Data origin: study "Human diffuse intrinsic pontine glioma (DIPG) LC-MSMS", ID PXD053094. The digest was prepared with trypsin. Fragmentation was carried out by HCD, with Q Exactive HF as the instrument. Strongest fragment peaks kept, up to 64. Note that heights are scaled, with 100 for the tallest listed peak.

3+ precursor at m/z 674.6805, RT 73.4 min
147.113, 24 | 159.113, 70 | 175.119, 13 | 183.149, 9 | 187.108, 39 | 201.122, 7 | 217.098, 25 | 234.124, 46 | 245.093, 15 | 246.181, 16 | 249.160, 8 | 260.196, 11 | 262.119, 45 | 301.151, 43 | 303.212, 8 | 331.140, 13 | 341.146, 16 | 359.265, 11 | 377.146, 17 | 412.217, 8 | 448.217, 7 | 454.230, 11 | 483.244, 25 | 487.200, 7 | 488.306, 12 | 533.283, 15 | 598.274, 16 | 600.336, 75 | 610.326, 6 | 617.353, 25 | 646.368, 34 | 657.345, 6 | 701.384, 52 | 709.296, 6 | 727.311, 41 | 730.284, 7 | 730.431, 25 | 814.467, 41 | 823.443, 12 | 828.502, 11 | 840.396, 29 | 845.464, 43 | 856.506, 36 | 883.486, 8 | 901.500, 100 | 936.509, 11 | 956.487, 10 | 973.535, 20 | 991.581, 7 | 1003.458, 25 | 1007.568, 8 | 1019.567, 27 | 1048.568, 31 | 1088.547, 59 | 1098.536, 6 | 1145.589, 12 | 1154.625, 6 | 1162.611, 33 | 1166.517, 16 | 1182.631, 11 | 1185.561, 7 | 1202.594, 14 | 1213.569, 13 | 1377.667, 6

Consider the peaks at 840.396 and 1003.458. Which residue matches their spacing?
With a residue mass of 163.063, tyrosine (Y) matches the gap of 163.062.

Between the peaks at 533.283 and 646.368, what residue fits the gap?
gap=113.085; residue=leucine or isoleucine (L/I); residue mass=113.084

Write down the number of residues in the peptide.
Length: 16 residues.

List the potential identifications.
  RFQTIPLYYIEDHNGR (99%)

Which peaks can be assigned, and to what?
175.119 is y1; 483.244 is y4; 533.283 is b4; 598.274 is y5; 646.368 is b5; 709.296 is y6-H2O; 727.311 is y6; 840.396 is y7; 856.506 is b7; 1003.458 is y8; 1019.567 is b8; 1166.517 is y9; 1182.631 is b9

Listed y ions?
y1, y4, y5, y6, y7, y8 and y9.

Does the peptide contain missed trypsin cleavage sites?
1 missed: after R1.